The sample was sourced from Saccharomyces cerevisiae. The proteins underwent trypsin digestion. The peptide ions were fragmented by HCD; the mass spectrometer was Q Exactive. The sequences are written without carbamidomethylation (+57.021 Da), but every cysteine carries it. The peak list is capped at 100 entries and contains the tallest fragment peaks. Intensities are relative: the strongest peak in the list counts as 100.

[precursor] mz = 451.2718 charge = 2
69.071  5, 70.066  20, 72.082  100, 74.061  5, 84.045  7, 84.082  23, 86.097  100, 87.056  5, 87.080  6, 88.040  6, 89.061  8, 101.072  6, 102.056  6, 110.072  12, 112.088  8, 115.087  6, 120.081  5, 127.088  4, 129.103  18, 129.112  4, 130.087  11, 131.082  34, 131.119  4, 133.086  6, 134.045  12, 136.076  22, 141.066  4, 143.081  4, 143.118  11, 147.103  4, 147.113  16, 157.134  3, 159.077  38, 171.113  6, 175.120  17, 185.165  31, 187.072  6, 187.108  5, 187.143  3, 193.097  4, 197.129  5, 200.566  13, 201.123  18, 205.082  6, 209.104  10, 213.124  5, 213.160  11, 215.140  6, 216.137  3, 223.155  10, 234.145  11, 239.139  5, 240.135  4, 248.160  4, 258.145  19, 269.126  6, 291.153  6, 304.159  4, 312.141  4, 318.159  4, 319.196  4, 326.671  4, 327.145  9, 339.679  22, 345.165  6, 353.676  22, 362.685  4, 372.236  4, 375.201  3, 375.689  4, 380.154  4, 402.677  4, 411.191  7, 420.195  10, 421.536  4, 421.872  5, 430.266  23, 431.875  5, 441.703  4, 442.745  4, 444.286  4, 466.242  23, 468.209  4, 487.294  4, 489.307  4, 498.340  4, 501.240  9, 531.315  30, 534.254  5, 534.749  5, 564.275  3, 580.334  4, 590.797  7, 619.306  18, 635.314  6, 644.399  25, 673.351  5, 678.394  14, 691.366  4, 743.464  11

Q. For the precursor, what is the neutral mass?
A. 900.529 Da, the result of (m/z minus 1.00728) times 2.

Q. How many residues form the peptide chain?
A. It contains 9 residues.

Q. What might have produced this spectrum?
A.
1) SAVITPVSK, 0.99

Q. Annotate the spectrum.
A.
147.113 y1
234.145 y2
430.266 y4
531.315 y5
644.399 y6
743.464 y7
372.236 y7^2
159.077 b2
258.145 b3
129.103 y1-18
130.087 y1-17
216.137 y2-18
141.066 b2-18
240.135 b3-18
131.082 a2
143.118 internal AV-28
171.113 internal AV
185.165 internal VI-28
187.108 internal VS
187.143 internal IT-28
197.129 internal PV
213.160 internal VI
215.140 internal IT
70.066 P immonium
72.082 V immonium
74.061 T immonium
84.082 K-17 immonium
86.097 L/I immonium

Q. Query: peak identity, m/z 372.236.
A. m/z 372.236 = y7^2; the last 7 residues (VITPVSK), charge 2+.

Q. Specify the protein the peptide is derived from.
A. Trehalose synthase complex regulatory subunit TPS3 (TPS3, P38426), residues 195 to 203.

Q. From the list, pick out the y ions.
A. y1, y2, y4, y5, y6 and y7.

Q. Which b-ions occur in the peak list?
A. b2 and b3.